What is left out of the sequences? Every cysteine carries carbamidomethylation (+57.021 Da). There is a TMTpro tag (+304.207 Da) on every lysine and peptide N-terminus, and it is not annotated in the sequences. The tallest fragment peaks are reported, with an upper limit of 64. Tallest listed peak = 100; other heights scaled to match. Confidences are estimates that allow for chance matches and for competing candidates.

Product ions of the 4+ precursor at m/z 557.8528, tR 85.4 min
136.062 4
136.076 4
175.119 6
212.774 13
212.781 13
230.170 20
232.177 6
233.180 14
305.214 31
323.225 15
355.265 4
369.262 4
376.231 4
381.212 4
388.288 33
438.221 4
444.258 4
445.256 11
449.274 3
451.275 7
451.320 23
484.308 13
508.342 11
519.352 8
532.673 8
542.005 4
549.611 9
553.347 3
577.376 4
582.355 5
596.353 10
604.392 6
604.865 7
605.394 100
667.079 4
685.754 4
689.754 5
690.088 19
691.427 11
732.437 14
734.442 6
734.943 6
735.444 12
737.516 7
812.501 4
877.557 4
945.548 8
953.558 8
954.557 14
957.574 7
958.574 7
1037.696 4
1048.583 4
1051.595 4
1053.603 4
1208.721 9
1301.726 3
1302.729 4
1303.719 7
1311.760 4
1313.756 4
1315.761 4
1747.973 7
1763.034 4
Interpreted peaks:
605.394  y(3)
305.214  intact tag
451.320  y(1)
484.308  b(3)++
508.342  y(2)
596.353  b(5)++
519.352  y(4)++
737.516  b(1)
369.262  b(1)++
542.005  b(6)+++
1037.696  y(4)
812.501  b(6)++
553.347  parent-H2O++++
Proposed peptides:
  KTESHKPGK (99%)
Mods: only the fixed ones | Molecular formula: C75[13C]28H174N18[15N]8O26 | Theoretical neutral mass: 2227.3795 Da | From protein: Histone H2A type 2-B (H2ac21, Q64522) | Taxon: Mus musculus | Observed mass: 2227.382 Da

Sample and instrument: Sample species: Mus musculus. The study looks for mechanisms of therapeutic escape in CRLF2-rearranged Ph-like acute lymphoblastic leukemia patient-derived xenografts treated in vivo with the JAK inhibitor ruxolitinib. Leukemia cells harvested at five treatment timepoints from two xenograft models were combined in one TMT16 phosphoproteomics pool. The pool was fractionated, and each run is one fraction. Experimental condition: run type: fraction series; material: leukemia cells from xenograft; health: CRLF2-rearranged Ph-like B-cell acute lymphoblastic leukemia; treatment: ruxolitinib in vivo; extract: TiO2 phosphopeptide enrichment; mixed channels: ruxolitinib 0, 3, 7, 28, 56 days in two xenograft models; fraction: 18. The proteins were cleaved with trypsin. Fragmentation by HCD; spectra measured on Q Exactive HF.